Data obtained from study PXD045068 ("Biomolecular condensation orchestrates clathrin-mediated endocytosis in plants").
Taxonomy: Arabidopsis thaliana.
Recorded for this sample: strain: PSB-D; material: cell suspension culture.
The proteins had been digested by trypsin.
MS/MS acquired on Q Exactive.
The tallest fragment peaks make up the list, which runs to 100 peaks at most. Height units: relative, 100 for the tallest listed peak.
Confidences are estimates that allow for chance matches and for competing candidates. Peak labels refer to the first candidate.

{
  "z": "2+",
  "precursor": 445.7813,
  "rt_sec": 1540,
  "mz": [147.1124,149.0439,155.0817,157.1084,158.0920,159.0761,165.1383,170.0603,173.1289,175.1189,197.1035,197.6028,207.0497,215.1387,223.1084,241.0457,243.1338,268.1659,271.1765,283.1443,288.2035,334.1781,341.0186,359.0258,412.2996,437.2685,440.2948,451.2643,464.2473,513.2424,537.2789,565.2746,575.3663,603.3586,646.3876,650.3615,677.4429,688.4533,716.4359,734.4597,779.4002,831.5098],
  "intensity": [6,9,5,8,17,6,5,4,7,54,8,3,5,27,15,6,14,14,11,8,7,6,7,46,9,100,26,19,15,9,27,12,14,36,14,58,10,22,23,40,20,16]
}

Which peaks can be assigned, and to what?
m/z 157.1084: y1-18
m/z 158.0920: y1-17
m/z 175.1189: y1
m/z 197.1035: b2-17
m/z 271.1765: y2-17
m/z 288.2035: y2
m/z 412.2996: a4
m/z 437.2685: parent-17^2
m/z 440.2948: b4
m/z 451.2643: y3
m/z 575.3663: a5
m/z 603.3586: b5
m/z 677.4429: y5
m/z 688.4533: a6
m/z 716.4359: b6
m/z 734.4597: y6

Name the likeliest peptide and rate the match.
RGLIYLR 99%

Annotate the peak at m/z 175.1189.
m/z 175.1189: y1, the last residue (R), charge 1+.

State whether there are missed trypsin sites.
1 altogether: after R1.

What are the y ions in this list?
y1, y2, y3, y5 and y6.